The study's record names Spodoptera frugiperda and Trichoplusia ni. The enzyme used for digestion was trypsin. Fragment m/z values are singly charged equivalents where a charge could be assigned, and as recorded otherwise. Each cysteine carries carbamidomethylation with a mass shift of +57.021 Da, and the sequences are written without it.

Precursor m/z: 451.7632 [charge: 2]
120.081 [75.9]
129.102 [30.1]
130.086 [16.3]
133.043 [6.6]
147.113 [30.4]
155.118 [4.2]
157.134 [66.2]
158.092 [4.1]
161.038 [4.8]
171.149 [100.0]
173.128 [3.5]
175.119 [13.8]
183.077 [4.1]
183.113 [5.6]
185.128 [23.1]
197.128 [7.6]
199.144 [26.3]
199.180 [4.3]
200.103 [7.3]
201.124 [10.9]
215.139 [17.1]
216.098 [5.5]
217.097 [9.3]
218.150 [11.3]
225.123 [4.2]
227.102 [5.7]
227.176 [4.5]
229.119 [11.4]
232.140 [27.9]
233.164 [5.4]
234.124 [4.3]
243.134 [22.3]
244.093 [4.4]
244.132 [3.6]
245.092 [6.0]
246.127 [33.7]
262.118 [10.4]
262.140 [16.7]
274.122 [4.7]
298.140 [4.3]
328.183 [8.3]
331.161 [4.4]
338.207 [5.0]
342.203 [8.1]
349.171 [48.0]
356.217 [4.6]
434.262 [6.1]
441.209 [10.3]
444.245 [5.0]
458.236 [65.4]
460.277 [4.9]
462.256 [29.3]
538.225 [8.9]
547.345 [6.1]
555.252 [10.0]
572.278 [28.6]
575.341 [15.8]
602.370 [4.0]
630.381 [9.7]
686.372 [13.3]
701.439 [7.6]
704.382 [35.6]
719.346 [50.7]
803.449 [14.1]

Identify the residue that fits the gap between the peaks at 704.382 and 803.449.
Between the peaks lies a gap of 99.067, matching valine (V), for which the residue mass is 99.068.

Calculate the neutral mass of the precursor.
Evaluating 2 × (m/z − 1.00728) gives 901.512 Da.

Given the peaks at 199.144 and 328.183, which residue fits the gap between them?
Delta = 129.039; match: glutamate (E) (residue mass 129.043).

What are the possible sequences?
VVELISKD
Match confidence: secure
Other possibilities: none in contention

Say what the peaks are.
y(2) at 262.140; y(3) at 349.171; y(4) at 462.256; y(5) at 575.341; y(6) at 704.382; y(7) at 803.449; b(2) at 199.144; b(3) at 328.183; y(2)-H2O at 244.132; y(3)-H2O at 331.161; y(4)-H2O at 444.245; y(6)-H2O at 686.372; a(2) at 171.149; internal ELI-H2O at 338.207; internal VEL at 342.203; internal ELI at 356.217

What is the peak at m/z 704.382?
You are looking at y(6) at m/z 704.382, which corresponds to the last 6 residues (ELISKD), charge 1+.

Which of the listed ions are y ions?
y2, y3, y4, y5, y6 and y7.

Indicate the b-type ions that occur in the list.
b2 and b3.